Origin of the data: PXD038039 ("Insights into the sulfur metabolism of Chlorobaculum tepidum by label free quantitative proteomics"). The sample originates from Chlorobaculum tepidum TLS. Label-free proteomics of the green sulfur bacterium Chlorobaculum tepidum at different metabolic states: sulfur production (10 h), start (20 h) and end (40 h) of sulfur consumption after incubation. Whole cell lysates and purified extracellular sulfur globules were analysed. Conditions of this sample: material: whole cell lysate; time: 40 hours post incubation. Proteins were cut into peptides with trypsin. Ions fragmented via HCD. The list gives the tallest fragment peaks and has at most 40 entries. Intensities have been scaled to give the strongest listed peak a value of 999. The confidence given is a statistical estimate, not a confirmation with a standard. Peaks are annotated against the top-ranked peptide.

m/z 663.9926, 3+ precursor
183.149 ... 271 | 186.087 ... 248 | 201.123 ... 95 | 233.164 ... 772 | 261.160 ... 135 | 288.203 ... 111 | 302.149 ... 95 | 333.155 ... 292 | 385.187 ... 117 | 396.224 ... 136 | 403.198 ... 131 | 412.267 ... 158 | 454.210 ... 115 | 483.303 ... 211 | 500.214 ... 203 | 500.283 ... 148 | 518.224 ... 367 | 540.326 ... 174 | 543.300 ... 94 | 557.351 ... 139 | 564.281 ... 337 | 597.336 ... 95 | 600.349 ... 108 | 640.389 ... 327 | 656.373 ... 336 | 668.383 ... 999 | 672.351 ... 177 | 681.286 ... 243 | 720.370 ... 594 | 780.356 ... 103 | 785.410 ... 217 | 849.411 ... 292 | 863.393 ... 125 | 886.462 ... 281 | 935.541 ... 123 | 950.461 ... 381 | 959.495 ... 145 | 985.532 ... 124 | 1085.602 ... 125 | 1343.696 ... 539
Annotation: {"y2 +LR": 288.203, "y4 +EM(ox)": 564.281, "y6 +GV": 720.370, "y7 +E": 849.411, "y8 +T": 950.461, "b2 +FI": 261.160, "y4-CH4SO": 500.283, "y6-CH4SO": 656.373, "y7-CH4SO": 785.410, "y8-CH4SO": 886.462, "y9-CH4SO": 985.532, "a2": 233.164, "internal PGF": 302.149, "internal PGFT": 403.198, "internal PGFTD": 518.224, "internal PGFTDY": 681.286}
Likeliest peptide: FIPGFTDYVTEGVEM(ox)LR
Confidence: strong
Bonds covered: 6 of 16
Observed mass: 1988.956 Da
Looks chimeric with: RLAAAGQPIGQFVPSSIAQYIAEHK [z=4] - b4 412.267, b5 483.303, b6 540.326, y5 597.336, b7 668.383, b10 935.541, y8 959.495, y12 1343.696